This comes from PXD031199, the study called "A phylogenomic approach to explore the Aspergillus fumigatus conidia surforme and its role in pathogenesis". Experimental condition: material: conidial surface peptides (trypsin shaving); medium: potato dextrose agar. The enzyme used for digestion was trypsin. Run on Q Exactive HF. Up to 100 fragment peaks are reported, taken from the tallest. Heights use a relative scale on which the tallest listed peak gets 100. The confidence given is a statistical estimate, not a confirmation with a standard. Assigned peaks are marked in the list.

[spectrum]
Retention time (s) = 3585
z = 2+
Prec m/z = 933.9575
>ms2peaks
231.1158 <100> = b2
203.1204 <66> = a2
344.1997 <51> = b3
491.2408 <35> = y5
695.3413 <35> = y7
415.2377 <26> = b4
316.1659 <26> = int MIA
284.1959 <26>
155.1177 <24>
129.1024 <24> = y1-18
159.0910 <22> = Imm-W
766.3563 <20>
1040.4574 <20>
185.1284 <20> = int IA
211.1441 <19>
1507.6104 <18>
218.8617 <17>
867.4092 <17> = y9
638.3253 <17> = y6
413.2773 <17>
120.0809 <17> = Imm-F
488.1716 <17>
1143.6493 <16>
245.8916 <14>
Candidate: VMIAIGGWGDTAGFSEGAK
Match confidence: fairly high
PTMs: none; Formula: C83H127N21O26S; Calculated monoisotopic mass: 1865.8982 Da; Precursor error: +1.2 ppm; Share of listed intensity explained: 69%; Bond coverage: 7 of 18; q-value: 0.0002; Observed mass: 1865.900 Da; Residues whose order the peaks leave open: V1-M2, I5-D10, T11-A12, S15-K19